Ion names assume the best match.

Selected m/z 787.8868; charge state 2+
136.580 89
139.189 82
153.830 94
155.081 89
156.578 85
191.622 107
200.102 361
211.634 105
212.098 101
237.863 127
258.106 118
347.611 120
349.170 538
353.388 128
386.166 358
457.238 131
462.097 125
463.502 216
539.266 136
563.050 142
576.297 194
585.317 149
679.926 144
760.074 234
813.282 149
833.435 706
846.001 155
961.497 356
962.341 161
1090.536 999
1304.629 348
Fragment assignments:
mz,ion
349.170,y3
576.297,y5
833.435,y8
961.497,y9
1090.536,y10
1304.629,y12
200.102,b3
386.166,b5
258.106,int EQ
Sequences that fit:
1. GAAADVEQGTVQVSDK - 99%
Modifications: none
Chemical formula: C64H107N19O27
Bond coverage: 8 of 15
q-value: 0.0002
Observed mass: 1573.759 Da

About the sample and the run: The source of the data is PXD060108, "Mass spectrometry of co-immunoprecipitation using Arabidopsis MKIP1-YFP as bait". The material is from Arabidopsis thaliana. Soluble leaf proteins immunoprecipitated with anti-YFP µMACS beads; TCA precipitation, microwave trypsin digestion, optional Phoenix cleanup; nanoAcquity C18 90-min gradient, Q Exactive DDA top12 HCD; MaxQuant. Proteolytic enzyme: trypsin. Note that the instrument was Q Exactive. The peak lists were processed by MaxQuant, which moves fragments of known charge to their 1+ m/z.